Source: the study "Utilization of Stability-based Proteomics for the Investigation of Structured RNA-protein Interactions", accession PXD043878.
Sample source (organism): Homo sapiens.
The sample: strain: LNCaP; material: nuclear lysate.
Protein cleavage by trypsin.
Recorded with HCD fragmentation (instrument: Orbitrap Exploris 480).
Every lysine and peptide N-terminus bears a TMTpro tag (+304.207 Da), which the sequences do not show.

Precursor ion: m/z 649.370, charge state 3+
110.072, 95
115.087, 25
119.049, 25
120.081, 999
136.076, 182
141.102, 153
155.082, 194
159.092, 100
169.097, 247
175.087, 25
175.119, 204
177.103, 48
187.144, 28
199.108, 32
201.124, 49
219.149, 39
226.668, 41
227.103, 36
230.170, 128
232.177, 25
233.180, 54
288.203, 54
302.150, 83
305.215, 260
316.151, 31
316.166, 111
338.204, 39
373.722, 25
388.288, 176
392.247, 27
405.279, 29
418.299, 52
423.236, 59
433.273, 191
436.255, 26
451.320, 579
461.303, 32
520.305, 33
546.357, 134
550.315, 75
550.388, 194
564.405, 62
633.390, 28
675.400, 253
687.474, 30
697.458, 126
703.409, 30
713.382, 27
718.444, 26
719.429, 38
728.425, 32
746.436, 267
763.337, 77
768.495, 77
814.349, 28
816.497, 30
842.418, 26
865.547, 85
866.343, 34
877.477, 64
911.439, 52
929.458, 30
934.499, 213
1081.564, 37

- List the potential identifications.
  QIEAMGFPAFVK - 99%

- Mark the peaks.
  120.08 [imm F], 141.10 [internal PA-CO], 169.10 [internal PA], 302.15 [internal GFP], 305.22 [whole tag], 316.17 [internal FPA], 405.28 [a1], 433.27 [b1], 451.32 [y1], 546.36 [b2], 550.39 [y2], 675.40 [b3], 697.46 [y3], 718.44 [a4], 728.43 [b4-H2O], 746.44 [b4], 768.50 [y4], 865.55 [y5], 877.48 [b5], 934.50 [b6], 1081.56 [b7]

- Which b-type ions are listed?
  b1, b2, b3, b4, b5, b6 and b7.

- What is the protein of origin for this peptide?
  Copper-transporting ATPase 1 (ATP7A, Q04656), residues 228 to 239.

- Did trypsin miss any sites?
  No missed cleavages.

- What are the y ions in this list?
  y1, y2, y3, y4 and y5.